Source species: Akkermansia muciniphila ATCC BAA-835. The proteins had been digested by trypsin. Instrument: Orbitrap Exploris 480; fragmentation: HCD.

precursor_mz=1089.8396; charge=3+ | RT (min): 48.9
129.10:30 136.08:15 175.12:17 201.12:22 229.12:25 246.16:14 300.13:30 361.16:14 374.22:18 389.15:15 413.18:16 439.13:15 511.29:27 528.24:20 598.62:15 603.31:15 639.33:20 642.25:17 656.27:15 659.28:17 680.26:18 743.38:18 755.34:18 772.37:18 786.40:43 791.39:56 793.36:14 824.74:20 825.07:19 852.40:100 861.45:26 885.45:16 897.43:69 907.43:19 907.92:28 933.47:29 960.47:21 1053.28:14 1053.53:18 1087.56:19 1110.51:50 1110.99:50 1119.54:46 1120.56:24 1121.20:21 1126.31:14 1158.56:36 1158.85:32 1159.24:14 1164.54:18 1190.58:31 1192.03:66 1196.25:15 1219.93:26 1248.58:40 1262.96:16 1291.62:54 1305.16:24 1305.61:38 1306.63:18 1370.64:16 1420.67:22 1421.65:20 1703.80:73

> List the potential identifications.
VENGQMLLYGCDIQPWETAGEFFQHQAR - 99%

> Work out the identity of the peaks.
| m/z | ion |
|---|---|
| 852.40 | y14²⁺ |
| 1703.80 | y14 |
| 1192.03 | y20²⁺ |
| 1291.62 | y11 |
| 1110.51 | y19²⁺ |
| 1119.54 | y9 |
| 786.40 | y6 |
| 1248.58 | y21²⁺ |
| 1190.58 | y10 |
| 300.13 | int NGQ |
| 933.47 | y7 |
| 907.92 | y15-NH3²⁺ |
| 229.12 | b2 |
| 201.12 | a2 |
| 1420.67 | y12 |
| 639.33 | y5 |
| 528.24 | b5 |
| 907.43 | y15-H2O²⁺ |
| 755.34 | b7-NH3 |
| 772.37 | b7 |
| 374.22 | y3 |
| 642.25 | b6-NH3 |
| 175.12 | y1 |
| 659.28 | b6 |
| 413.18 | int PWE |
| 1370.64 | y23²⁺ |
| 885.45 | b8 |
| 389.15 | int GCDI |
| 136.08 | imm Y |
| 439.13 | int YGCD |
| 246.16 | y2 |

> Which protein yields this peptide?
SsrA-binding protein (smpB, B2ULK9), residues 49 to 76.